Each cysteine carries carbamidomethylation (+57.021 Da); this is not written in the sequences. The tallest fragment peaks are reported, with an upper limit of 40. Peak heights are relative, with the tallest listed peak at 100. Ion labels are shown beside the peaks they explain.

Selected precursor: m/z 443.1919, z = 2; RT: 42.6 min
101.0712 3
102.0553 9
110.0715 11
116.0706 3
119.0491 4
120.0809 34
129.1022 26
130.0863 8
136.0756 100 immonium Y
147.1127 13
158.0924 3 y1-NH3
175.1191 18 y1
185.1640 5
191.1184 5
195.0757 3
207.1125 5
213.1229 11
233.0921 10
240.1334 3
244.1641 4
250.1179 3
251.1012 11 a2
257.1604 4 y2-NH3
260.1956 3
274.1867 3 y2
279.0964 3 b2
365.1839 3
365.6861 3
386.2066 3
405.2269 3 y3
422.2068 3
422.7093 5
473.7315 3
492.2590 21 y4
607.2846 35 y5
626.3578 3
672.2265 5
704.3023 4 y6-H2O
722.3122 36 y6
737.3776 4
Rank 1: YDDSMVR [very strong, 99%]
Formula: C36H56N10O14S; Calculated mass: 884.3698 Da; Precursor mass error: -0.6 ppm; Bonds covered: 6 of 6; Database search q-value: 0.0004; From protein: Serine palmitoyltransferase 3 (Sptlc3, Q8BG54); Protein positions: 177-183; Protein's organism: Mus musculus

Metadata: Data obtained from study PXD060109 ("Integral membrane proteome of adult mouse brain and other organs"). Source species: Mus musculus. Digestion protease: trypsin.